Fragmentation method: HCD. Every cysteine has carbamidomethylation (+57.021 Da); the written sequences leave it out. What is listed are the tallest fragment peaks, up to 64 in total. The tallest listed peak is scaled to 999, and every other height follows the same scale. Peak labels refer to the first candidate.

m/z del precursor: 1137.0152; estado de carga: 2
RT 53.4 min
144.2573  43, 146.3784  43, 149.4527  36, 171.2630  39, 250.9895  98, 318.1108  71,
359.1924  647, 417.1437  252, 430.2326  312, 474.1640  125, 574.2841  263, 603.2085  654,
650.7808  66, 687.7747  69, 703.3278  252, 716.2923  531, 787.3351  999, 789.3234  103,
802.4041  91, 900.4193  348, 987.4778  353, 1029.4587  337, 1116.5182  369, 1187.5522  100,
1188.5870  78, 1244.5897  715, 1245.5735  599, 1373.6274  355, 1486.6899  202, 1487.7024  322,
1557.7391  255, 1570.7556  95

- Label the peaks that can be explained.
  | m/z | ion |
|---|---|
| 787.3351 | b8 |
| 1244.5897 | y13 |
| 603.2085 | b6 |
| 359.1924 | y3 |
| 716.2923 | b7 |
| 1116.5182 | y11 |
| 1373.6274 | y14 |
| 987.4778 | y10 |
| 900.4193 | b9 |
| 1029.4587 | b10 |
| 1487.7024 | y15 M+1 |
| 430.2326 | y4 |
| 574.2841 | y6 |
| 1557.7391 | y16 |
| 417.1437 | b4 |
| 703.3278 | y7 |
| 1486.6899 | y15 |
| 474.1640 | b5 |
| 1187.5522 | y12 |
| 802.4041 | y8 |
| 318.1108 | int(MGE) |

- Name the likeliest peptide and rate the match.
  {"[Acetyl]-AGDMGELALEGAEGQVEGSAPDK": "very strong"}

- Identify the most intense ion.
  Peak at m/z 787.3351, assigned b8: the first 8 residues (AGDMGELA), charge 1+.